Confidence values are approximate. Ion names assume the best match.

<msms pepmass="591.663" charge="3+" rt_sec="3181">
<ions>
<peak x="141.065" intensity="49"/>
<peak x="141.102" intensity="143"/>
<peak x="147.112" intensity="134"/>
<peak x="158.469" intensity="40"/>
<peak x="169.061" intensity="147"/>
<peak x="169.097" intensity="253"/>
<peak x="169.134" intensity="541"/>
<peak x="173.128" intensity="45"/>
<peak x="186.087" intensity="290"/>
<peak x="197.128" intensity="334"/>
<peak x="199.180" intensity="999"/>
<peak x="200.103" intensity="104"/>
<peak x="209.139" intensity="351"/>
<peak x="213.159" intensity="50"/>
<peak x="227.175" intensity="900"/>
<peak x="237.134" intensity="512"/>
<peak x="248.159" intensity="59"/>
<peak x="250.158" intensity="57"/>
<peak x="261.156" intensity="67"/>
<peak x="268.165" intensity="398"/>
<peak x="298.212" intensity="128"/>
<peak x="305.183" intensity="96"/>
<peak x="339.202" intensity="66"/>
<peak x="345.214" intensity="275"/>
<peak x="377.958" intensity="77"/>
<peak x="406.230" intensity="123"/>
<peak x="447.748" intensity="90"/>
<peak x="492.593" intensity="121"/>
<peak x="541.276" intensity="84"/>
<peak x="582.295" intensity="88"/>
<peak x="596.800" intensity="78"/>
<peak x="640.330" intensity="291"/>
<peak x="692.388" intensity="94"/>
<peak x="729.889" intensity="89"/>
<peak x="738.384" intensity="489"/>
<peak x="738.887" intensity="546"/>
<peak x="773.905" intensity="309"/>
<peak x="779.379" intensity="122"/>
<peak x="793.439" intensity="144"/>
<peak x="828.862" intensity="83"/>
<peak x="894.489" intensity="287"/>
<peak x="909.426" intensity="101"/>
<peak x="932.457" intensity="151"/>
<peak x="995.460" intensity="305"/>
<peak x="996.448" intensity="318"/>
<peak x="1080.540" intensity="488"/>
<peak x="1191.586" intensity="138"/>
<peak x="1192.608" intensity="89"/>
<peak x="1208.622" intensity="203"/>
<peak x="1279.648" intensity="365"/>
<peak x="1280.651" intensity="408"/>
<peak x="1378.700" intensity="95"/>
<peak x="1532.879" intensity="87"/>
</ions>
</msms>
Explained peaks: y1 +K (147.112); y2 +T (248.159); y3 +G (305.183); y4 +T (406.230); y6 +TK(+57.02) (692.388); y7 +T (793.439); y8 +T (894.489); y8 2+ (447.748); y10 +GE (1080.540); y11 +Q (1208.622); y12 +A (1279.648); y12 2+ (640.330); y13 +V (1378.700); y14 2+ +P (738.384); y14 3+ (492.593); y15 2+ +A (773.905); b2 +IL (227.175); b3 +A (298.212); y11-NH3 (1191.586); y14-NH3 2+ (729.889); a2 (199.180); AP-CO internal (141.102); AP internal (169.097); PV-CO internal (169.134); QG internal (186.087); PV internal (197.128); AQ internal (200.103); APV internal (268.165); APVA internal (339.202); y14 2+ M+1 (738.887); y12 M+1 (1280.651)
Proposed peptides:
1. ILAPVAQGETTTK(+57.02)TGTK (fair, 75%)

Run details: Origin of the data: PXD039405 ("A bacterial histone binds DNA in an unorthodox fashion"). Sample conditions: organism: Bdellovibrio bacteriovorus; material: cells; extract: whole cell extract; method: Q Exactive, HCD, 120 min gradient. The digesting enzyme was trypsin. Fragmented by HCD.